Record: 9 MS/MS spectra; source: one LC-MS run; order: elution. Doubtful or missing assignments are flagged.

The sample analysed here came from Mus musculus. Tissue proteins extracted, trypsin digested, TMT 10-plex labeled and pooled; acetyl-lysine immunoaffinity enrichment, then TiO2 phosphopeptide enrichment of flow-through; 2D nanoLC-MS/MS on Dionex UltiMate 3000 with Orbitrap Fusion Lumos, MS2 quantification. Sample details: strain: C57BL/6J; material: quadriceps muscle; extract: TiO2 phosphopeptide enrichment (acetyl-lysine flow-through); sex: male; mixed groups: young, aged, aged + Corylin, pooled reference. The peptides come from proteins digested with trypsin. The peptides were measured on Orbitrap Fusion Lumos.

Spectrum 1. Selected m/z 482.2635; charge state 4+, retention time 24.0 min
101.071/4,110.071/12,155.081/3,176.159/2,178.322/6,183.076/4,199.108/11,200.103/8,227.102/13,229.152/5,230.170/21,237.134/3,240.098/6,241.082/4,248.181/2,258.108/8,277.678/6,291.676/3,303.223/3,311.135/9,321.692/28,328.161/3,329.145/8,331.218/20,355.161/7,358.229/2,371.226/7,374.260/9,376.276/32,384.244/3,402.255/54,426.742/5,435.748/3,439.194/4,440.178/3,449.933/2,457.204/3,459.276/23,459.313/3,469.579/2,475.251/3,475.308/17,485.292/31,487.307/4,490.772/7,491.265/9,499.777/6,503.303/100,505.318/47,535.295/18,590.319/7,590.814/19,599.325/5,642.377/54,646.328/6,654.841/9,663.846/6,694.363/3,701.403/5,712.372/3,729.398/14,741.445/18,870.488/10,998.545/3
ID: (+229.16)-TATPQ(+0.98)QAQEVHEK(+229.16)
P(correct): 98%
Also possible: -
Molecular formula: C77[13C]8H138N20[15N]2O28; Error: -0.6 ppm; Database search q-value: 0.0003; Protein match: Triosephosphate isomerase (Tpi1, P17751); Residues: 176-188; Measured neutral mass: 1925.025 Da
Labelled peaks: immonium Q (101.071), immonium H (110.071), int(TP) (199.108), int(QA) (200.103), int(PQ(+0.98)) (227.102), whole tag (230.170), int(VH) (237.134), int(Q(+0.98)Q) (258.108), a1 (303.223), y3 2+ (321.692), int(QAQ) (328.161), int(Q(+0.98)QA) (329.145), b1 (331.218), int(PQ(+0.98)Q) (355.161), y4 2+ (371.226), a2 (374.260), y1 (376.276), b2-H2O (384.244), b2 (402.255), y5-H2O 2+ (426.742), y5 2+ (435.748), int(Q(+0.98)QAQ) (457.204), y10 3+ (475.251), a3 (475.308), b3-H2O (485.292), y2-H2O (487.307), y6-H2O 2+ (490.772), y6-NH3 2+ (491.265), y6 2+ (499.777), b3 (503.303), y2 (505.318), y7 2+ (535.295), y8-H2O 2+ (590.319), y8-NH3 2+ (590.814), y8 2+ (599.325), y3 (642.377), y9-H2O 2+ (654.841), y9 2+ (663.846), a5 (701.403), y10 2+ (712.372), b5 (729.398), y4 (741.445), y5 (870.488), y6 (998.545)

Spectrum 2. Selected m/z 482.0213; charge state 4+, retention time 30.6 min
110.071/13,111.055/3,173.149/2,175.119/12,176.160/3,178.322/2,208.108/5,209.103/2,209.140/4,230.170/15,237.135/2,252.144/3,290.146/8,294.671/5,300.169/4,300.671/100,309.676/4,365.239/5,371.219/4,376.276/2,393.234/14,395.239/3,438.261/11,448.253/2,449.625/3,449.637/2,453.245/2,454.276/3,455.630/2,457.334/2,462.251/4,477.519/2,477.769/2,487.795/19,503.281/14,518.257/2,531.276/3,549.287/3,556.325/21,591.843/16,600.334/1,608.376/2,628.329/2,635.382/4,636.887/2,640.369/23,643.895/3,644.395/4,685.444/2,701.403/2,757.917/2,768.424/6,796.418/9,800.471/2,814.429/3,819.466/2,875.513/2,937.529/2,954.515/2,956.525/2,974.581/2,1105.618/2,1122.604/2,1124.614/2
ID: (+229.16)-YS(-18.01)SPPAHVK(+229.16)VEDR
P(correct): 65%
Also possible: (+229.16)-YSS(-18.01)PPAHVK(+229.16)VEDR (confidence 25%)
Protein match: Titin (Ttn, A2ASS6); Residues: 33931-33943; Measured neutral mass: 1924.056 Da
Labelled peaks (top candidate): immonium H (110.071), y1 (175.119), int(AH) (209.103), int(HV-CO) (209.140), whole tag (230.170), int(HV) (237.135), y2 (290.146), a1 (365.239), y7 3+ (371.219), b1 (393.234), y5 2+ (438.261), int(VK(+229.16)) (457.334), b2 (462.251), precursor-H2O 4+ (477.519), precursor-NH3 4+ (477.769), y6 2+ (487.795), y4 (518.257), b3-H2O (531.276), b3 (549.287), y7 2+ (556.325), y8 2+ (591.843), b4-H2O (628.329), y9 2+ (640.369), int(VK(+229.16)VE) (685.444), int(K(+229.16)VED) (701.403), y12-H2O 2+ (757.917), b6-H2O (796.418), b6 (814.429), y5 (875.513), y6 (974.581)

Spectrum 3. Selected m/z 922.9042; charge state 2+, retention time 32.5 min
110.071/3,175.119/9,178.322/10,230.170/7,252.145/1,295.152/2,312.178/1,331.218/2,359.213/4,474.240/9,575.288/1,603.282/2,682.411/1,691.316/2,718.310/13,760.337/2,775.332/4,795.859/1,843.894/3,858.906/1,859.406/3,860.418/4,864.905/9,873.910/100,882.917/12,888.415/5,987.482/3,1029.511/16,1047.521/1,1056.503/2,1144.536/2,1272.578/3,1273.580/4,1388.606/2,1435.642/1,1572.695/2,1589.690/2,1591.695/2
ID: (+229.16)-EDEDGIVS(+79.97)SEYHR
P(correct): 98%
Also possible: -
Molecular formula: C71[13C]4H115N19[15N]O32P; Error: +6.0 ppm; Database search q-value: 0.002; Protein match: Histidine rich calcium binding protein (Hrc, G5E8J6); Residues: 143-155; Measured neutral mass: 1843.794 Da
Labelled peaks: immonium H (110.071), y1 (175.119), whole tag (230.170), y2-NH3 (295.152), y2 (312.178), a1 (331.218), b1 (359.213), b2 (474.240), a3 (575.288), b3 (603.282), y5 (691.316), b4 (718.310), y6-H3PO4 (760.337), b5 (775.332), y7-H3PO4 (859.406), a6 (860.418), precursor-H3PO4 2+ (873.910), b6 (888.415), b7 (987.482), y9-H3PO4 (1029.511), b8-H3PO4 (1056.503), y10-H3PO4 (1144.536), b10-H3PO4 (1272.578), y11-H3PO4 (1273.580), y12-H3PO4 (1388.606), b11-H3PO4 (1435.642), b12-H3PO4 (1572.695)

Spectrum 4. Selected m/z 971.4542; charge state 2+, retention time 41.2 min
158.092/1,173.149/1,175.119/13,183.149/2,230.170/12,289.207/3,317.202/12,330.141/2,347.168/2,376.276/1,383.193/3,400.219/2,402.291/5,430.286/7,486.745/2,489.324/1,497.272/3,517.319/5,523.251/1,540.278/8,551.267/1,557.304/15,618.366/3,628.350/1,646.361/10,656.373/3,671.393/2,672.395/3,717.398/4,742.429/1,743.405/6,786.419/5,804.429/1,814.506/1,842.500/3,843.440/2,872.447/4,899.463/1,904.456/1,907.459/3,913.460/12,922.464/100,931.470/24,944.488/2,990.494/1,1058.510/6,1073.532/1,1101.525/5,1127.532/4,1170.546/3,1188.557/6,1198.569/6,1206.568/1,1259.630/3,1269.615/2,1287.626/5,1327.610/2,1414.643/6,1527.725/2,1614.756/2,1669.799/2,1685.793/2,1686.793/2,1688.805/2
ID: (+229.16)-SISEAS(+79.97)GEESVPLGDR
P(correct): 99%
Also possible: -
Molecular formula: C74[13C]4H130N20[15N]O34P; Error: +0.4 ppm; Protein match: Junctional sarcoplasmic reticulum protein 1 (Jsrp1, Q3MI48); Residues: 223-238; Measured neutral mass: 1940.894 Da
Labelled peaks: y1-NH3 (158.092), y1 (175.119), whole tag (230.170), a1 (289.207), b1 (317.202), y3-NH3 (330.141), y3 (347.168), int(PLGD) (383.193), a2 (402.291), b2 (430.286), a3 (489.324), b3 (517.319), y5-NH3 (540.278), y5 (557.304), a4 (618.366), b4-H2O (628.350), b4 (646.361), y6 (656.373), b5 (717.398), y7 (743.405), b6-H3PO4 (786.419), b7-H3PO4 (843.440), y8 (872.447), precursor-H3PO4 2+ (922.464), y10 (1058.510), b9-H3PO4 (1101.525), y11-H3PO4 (1127.532), b10-H3PO4 (1188.557), y12-H3PO4 (1198.569), b11-H3PO4 (1287.626), y13-H3PO4 (1327.610), y14-H3PO4 (1414.643), y15-H3PO4 (1527.725), b15-H3PO4 (1669.799)

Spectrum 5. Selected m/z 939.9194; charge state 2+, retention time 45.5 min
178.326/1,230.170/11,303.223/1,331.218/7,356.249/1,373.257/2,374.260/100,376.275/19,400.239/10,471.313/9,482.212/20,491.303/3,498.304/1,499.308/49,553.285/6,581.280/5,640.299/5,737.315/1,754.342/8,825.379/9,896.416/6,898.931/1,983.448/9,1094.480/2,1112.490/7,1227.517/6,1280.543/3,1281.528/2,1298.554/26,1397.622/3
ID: (+229.16)-TC(+47.98)VADESAANC(+45.99)DK(+229.16)
P(correct): 90%
Also possible: -
Molecular formula: C67[13C]8H125N17[15N]2O30S3; Error: +1.7 ppm; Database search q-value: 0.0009; Protein match: Albumin (Alb, P07724); Residues: 76-88; Measured neutral mass: 1877.824 Da
Labelled peaks: whole tag (230.170), a1 (303.223), b1 (331.218), y1 (376.275), b2 (482.212), y2 (491.303), a3 (553.285), b3 (581.280), y3 (640.299), y4-NH3 (737.315), y4 (754.342), y5 (825.379), y6 (896.416), y7 (983.448), y8-H2O (1094.480), y8 (1112.490), y9 (1227.517), y10-H2O (1280.543), y10-NH3 (1281.528), y10 (1298.554), y11 (1397.622)

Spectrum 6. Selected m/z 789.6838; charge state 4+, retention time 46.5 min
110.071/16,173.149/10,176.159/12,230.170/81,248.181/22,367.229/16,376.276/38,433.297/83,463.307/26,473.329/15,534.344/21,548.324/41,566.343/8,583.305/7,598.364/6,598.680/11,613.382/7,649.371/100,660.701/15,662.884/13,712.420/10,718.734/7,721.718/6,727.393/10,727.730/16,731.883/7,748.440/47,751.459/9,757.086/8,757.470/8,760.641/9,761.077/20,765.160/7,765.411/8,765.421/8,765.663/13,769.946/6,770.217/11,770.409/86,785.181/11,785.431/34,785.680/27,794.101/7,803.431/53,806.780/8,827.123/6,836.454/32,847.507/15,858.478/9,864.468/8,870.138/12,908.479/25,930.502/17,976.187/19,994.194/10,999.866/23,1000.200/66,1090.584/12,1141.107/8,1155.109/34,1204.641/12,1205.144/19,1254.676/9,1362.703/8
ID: (+229.16)-HSEGVK(+229.16)VEVVRDGEAEEVVTN(+0.98)GK(+229.16)
P(correct): 99%
Also possible: -
Molecular formula: C127[13C]12H230N33[15N]3O46; Error: -0.6 ppm; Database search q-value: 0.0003; Protein match: Protein-arginine deiminase type-2 (Padi2, Q08642); Residues: 52-74; Measured neutral mass: 3154.706 Da
Labelled peaks: immonium H (110.071), whole tag (230.170), b1 (367.229), y1 (376.276), y2 (433.297), y3 (548.324), b3 (583.305), b7 2+ (598.364), b12 3+ (598.680), y4 (649.371), b14 3+ (660.701), b8 2+ (662.884), b9 2+ (712.420), b16 3+ (727.393), b16 3+ iso1 (727.730), y5 (748.440), b17 3+ (770.409), precursor-H2O 4+ (785.181), precursor-NH3 4+ (785.431), precursor-NH3 4+ iso1 (785.680), b18 3+ (803.431), b19 3+ (836.454), y6 (847.507), y20 3+ (858.478), b20 3+ (870.138), b21 3+ (908.479), y22 3+ (930.502), b16 2+ (1090.584), b17 2+ (1155.109), b18 2+ (1204.641), b18 2+ iso1 (1205.144), y11 (1362.703)

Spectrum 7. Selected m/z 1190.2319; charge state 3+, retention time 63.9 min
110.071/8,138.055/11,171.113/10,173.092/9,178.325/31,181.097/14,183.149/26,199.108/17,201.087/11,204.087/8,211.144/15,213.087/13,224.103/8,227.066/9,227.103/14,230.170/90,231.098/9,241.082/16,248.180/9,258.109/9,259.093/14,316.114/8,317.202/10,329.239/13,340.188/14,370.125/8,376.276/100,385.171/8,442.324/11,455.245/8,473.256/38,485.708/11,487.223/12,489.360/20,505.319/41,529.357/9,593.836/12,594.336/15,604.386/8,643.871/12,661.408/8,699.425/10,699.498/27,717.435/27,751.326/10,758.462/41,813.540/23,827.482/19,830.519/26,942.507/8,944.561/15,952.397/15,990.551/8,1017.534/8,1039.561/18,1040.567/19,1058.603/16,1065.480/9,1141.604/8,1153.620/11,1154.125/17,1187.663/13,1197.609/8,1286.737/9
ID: (+229.16)-VLSSTINNQVAEADEAAEEETPDS(+79.97)PGVEK(+229.16) at M+1
P(correct): 98%
Also possible: -
Molecular formula: C141[13C]8H242N35[15N]2O61P; Protein match: Rho GTPase-activating protein 12 (Arhgap12, Q8C0D4); Residues: 561-589; Measured neutral mass: 3567.674 Da (M+1 peak)
Labelled peaks: whole tag (230.170), int(EAD) (316.114), b1 (329.239), y1 (376.276), b2 (442.324), y2 (505.319), b3 (529.357), y3 (604.386), y4 (661.408), b5-H2O (699.425), b5 (717.435), y5 (758.462), y6-H3PO4 (827.482), b6 (830.519), y7-H3PO4 (942.507), b7 (944.561), y8-H3PO4 (1039.561), y8-H3PO4 iso1 (1040.567), b8 (1058.603)

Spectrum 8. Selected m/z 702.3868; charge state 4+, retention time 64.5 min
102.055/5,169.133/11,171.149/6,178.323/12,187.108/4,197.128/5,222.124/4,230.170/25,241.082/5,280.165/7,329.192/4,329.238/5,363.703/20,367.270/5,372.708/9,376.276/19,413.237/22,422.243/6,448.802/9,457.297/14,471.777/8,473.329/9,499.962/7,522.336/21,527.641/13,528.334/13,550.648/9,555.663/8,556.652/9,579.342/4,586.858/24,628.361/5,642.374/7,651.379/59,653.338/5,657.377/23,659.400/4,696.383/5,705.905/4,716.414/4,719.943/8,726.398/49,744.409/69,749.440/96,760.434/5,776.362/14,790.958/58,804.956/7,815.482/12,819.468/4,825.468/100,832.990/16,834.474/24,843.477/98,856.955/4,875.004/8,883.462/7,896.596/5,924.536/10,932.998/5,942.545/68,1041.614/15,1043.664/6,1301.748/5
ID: (+229.16)-VQAESVVVST(+79.97)PVQ(+0.98)EFYK(+229.16)K(+229.16)
P(correct): 90%
Also possible: -
Molecular formula: C117[13C]12H208N24[15N]3O39P; Error: +0.2 ppm; Protein match: Obscurin (Obscn, A2AAJ9); Residues: 6738-6755; Measured neutral mass: 2805.518 Da
Labelled peaks: immonium E (102.055), int(PV-CO) (169.133), int(SV) (187.108), int(PV) (197.128), whole tag (230.170), b1 (329.238), y2 2+ (367.270), y1 (376.276), y3 2+ (448.802), b2 (457.297), y8 3+ (499.962), y4 2+ (522.336), b3 (528.334), y5 2+ (586.858), y6-H2O 2+ (642.374), y6 2+ (651.379), b4 (657.377), a5 (716.414), b5-H2O (726.398), b5 (744.409), y8 2+ (749.440), y9-H3PO4 2+ (790.958), a6 (815.482), b6-H2O (825.468), y10-H3PO4 2+ (834.474), b6 (843.477), y10 2+ (883.462), y3 (896.596), b7-H2O (924.536), y11 2+ (932.998), b7 (942.545), b8 (1041.614), y4 (1043.664), y6 (1301.748)

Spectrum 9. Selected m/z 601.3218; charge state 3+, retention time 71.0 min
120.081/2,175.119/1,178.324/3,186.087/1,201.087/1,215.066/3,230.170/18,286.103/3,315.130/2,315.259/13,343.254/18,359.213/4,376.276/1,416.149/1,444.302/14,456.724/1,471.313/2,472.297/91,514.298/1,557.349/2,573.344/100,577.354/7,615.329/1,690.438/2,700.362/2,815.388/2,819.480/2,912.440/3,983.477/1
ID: (+229.16)-FK(+72.02)LEAPDADELPR
P(correct): 40%
Also possible: -
Measured neutral mass: 1800.944 Da
Labelled peaks: immonium F (120.081), y1 (175.119), whole tag (230.170), y8 2+ (456.724), y4 (514.298), b2 (577.354), b3 (690.438), y6 (700.362), y7 (815.388), b4 (819.480), y8 (912.440), y9 (983.477)